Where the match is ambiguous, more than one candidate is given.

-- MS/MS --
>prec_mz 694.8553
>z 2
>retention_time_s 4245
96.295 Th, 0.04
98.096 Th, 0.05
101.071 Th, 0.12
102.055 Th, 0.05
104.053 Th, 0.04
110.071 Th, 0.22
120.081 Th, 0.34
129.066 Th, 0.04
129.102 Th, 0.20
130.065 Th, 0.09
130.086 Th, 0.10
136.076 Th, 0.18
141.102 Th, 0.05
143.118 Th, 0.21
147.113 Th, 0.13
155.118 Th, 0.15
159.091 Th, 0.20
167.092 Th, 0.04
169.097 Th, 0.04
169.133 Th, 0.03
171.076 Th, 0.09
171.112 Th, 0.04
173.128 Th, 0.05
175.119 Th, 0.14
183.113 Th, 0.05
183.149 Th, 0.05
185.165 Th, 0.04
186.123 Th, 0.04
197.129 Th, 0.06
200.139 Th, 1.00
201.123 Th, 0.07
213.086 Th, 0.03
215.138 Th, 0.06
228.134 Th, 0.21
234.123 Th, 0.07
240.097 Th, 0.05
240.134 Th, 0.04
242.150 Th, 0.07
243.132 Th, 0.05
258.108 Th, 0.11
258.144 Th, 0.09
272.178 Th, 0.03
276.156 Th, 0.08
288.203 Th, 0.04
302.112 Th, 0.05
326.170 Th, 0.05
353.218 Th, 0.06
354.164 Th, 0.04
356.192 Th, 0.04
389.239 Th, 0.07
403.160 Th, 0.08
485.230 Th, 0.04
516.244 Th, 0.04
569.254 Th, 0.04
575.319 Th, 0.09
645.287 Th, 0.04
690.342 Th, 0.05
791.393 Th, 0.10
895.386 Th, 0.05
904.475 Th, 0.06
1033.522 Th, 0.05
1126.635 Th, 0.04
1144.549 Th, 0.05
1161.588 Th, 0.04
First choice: [+57.0215]-GLQEITDWIEK - medium, 70%
Observed mass: 1387.696 Da
Fragment assignments: {"y1": 147.113, "y2": 276.156, "y3": 389.239, "y4": 575.319, "y5": 690.342, "y6": 791.393, "y7": 904.475, "y8": 1033.522, "y9": 1161.588, "b2": 228.134, "b3": 356.192, "b4": 485.230, "y1-H2O": 129.102, "y1-NH3": 130.086, "y2-H2O": 258.144, "y9-NH3": 1144.549, "a2": 200.139, "int IT-H2O": 197.129, "int IT": 215.138, "int QE-H2O": 240.097, "int LQ": 242.150, "int EI": 243.132, "int QE": 258.108, "int DW": 302.112, "int TDW": 403.160, "int ITDW": 516.244, "imm(Q)": 101.071, "imm(E)": 102.055, "imm(W)": 159.091}

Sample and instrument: The biological material was derived from Escherichia coli. The peptides result from digestion with trypsin. For these measurements the instrument was Q Exactive and fragmentation was done by HCD.